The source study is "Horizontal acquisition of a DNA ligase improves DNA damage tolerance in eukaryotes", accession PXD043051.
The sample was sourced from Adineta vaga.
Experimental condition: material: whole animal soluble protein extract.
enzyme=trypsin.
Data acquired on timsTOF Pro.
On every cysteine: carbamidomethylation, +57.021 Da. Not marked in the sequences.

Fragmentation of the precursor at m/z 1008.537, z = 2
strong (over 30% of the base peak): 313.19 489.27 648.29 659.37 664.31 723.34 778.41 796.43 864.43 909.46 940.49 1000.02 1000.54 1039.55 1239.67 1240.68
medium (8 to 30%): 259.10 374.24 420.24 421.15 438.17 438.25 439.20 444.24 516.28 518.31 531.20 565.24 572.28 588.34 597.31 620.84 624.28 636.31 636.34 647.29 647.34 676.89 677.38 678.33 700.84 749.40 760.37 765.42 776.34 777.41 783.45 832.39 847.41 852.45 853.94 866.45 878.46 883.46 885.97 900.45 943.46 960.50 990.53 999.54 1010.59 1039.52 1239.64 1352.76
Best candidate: VVNMGYLSIVGSHAVN[+0.9840]GVAK, almost certain, 98%
Mods: deamidation on N16; Formula: C89H146N24O27S; Matched intensity: 61%; Bonds covered: 13 of 19; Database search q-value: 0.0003; Measured neutral mass: 2015.059 Da; Stretches of unproven order: M4-Y6, G17-K20
Ions assigned: 940.49 = y10, 909.46 = y18++, 489.27 = y5, 796.43 = y8, 1039.55 = y11, 664.31 = b6, 1240.68 = y13 isotope, 1000.02 = p-NH3++, 313.19 = b3, 1239.67 = y13, 778.41 = y16-NH3++, 864.43 = b8, 659.37 = y7, 960.50 = b9-NH3, 588.34 = y6, 1352.76 = y14, 374.24 = y4, 647.29 = b6-NH3, 883.46 = y9, 636.31 = a6, 852.45 = y17++, 847.41 = b8-NH3, 760.37 = b7-NH3, 900.45 = y18-H2O++, 676.89 = y14++, 999.54 = p-H2O++